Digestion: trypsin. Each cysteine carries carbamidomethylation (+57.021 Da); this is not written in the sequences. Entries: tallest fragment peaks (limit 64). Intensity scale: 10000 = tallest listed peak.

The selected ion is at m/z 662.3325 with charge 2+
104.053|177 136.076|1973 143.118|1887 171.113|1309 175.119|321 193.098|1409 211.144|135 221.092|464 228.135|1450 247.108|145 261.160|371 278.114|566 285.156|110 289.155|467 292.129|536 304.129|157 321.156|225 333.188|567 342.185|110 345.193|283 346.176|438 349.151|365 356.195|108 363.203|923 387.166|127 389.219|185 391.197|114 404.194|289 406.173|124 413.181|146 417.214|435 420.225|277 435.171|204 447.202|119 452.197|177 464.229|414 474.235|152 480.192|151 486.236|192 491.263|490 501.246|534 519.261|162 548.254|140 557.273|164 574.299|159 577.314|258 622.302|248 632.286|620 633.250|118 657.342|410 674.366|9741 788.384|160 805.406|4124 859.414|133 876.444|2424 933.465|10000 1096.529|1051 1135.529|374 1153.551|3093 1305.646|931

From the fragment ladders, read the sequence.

The precursor ion (m/z 662.3325, charge 2+) has a neutral mass of 1322.650 Da.

The y-ion series, read from the C-terminus, with a start of 19.018 (water plus a proton):
y1 175.119: +156.101 = R
y3 333.188: +158.069 = possibly A + S, or G + T
y4 464.229: +131.041 = M
y5 577.314: +113.085 = L/I
y6 674.366: +97.052 = P
y7 805.406: +131.040 = M
y8 876.444: +71.038 = A
y9 933.465: +57.021 = G
y10 1096.529: +163.064 = Y
y11 1153.551: +57.022 = G
Between the last y ion and the whole peptide (MH+): 170.11 = possibly A + V, or G + L/I

The b series is read from the N-terminus and starts from a proton (1.007):
b2 171.113: +170.106 = possibly A + V, or G + L/I
b3 228.135: +57.022 = G
b4 391.197: +163.062 = Y
b(n) 519.261: +128.064 = possibly Q, or A + G

Putting the steps together: <170.106>GYGAMPLM<158.069>R. This is not a full sequence. L is written for L/I.

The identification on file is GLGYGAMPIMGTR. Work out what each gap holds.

The gap of 170.106 is GL, calculated 170.106.
The gap of 158.069 is GT, calculated 158.069.
Its calculated mass is 1322.648 Da, and the precursor gives 1322.650.

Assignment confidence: confident
Fragment assignments:
  104.053 Imm-M
  136.076 Imm-Y
  143.118 a2
  171.113 b2
  175.119 y1
  193.098 internal-GY-CO
  211.144 internal-PI
  221.092 internal-GY
  228.135 b3
  278.114 internal-GYG
  292.129 internal-YGA
  333.188 y3
  342.185 internal-MPI
  349.151 internal-GYGA
  363.203 a4
  391.197 b4
  447.202 y4-NH3
  464.229 y4
  491.263 a6
  501.246 b6-H2O
  519.261 b6
  577.314 y5
  632.286 b7-H2O
  657.342 y6-NH3
  674.366 y6
  788.384 y7-NH3
  805.406 y7
  859.414 y8-NH3
  876.444 y8
  933.465 y9
  1096.529 y10
  1153.551 y11